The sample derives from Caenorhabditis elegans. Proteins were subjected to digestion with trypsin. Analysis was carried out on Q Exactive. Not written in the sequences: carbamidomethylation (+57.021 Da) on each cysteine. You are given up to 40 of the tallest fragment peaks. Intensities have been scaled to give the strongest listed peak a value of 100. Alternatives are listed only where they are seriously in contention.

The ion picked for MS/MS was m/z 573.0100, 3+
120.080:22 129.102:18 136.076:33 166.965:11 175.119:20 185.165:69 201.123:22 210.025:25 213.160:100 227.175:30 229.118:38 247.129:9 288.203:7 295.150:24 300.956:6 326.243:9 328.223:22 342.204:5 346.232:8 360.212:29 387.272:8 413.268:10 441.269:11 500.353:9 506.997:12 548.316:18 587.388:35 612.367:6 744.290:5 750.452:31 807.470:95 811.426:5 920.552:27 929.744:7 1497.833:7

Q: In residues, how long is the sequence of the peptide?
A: A total of 17 residues.

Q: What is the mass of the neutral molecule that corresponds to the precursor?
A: 1716.008 Da [(m/z − 1.00728) × 3].

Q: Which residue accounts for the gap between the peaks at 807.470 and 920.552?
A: Delta = 113.082; match: leucine or isoleucine (L/I) (residue mass 113.084).

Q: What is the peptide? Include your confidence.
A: VLVTGAAGQIGYSIVIR 90%

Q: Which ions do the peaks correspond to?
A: imm Y 136.076; y1+ 175.119; a2+ 185.165; int(VT) 201.123; b2+ 213.160; y2+ 288.203; int(IVI) 326.243; y3+ 387.272; b4+ 413.268; y4+ 500.353; y5+ 587.388; b7+ 612.367; y6+ 750.452; y7+ 807.470; y8+ 920.552

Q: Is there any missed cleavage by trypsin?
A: The peptide contains none.